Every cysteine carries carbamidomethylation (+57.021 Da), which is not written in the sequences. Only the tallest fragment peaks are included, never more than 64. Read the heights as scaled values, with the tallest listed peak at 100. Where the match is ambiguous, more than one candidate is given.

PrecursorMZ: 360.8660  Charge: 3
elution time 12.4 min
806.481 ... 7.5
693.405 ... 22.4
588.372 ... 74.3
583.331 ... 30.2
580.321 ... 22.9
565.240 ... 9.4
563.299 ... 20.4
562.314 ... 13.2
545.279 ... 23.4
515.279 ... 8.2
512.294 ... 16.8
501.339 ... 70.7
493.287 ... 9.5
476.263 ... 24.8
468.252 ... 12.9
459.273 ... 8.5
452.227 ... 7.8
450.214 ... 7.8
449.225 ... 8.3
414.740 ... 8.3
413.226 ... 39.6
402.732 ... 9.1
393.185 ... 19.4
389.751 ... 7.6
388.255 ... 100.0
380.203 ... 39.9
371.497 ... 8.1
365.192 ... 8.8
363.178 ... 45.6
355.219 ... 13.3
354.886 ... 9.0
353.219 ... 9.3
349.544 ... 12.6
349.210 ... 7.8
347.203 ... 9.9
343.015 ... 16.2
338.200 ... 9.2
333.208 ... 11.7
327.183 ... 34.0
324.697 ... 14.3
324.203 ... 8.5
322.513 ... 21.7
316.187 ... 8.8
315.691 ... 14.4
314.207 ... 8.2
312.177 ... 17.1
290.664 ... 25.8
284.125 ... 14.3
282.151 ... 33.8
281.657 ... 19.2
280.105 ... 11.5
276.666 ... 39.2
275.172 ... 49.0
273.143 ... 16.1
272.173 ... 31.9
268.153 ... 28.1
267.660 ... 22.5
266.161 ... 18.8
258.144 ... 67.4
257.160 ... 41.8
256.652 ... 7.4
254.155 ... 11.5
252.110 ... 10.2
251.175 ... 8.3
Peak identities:
312.177 y2 +HR
413.226 y3 +T
512.294 y4 +V
256.652 y4²⁺
583.331 y5 +A
327.183 y9³⁺
Proposed sequence: TPDAIAVTHR
Confidence: 0.90
Mods: none
Molecular formula: C46H77N15O15
Calculated monoisotopic mass: 1079.5724 Da
Error: +3.5 ppm
Explained intensity: 11%
Bond coverage: 5 of 9
From protein: Non-ribosomal peptide synthase (MXAN_4595, Q1D3L0)
Protein positions: 476-485
Species: Myxococcus xanthus
Observed mass: 1079.576 Da
Residues the ladder does not order: P2-I5, H9-R10
Apparently also in the isolation window: KHNLSLLQK/3 at m/z 360.89, with b2 266.161, y2 275.172, b3 380.203, y3 388.255, b4 493.287, y4 501.339, b5 580.321, y5 588.372, b6 693.405

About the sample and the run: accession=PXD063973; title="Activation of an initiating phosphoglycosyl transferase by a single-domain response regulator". Organism of origin: Myxococcus xanthus DK 1622. Sample details: strain: DK1622 background; material: cells. Proteins were cut into peptides with trypsin. Fragment spectra were generated by HCD and measured on Orbitrap Exploris 480.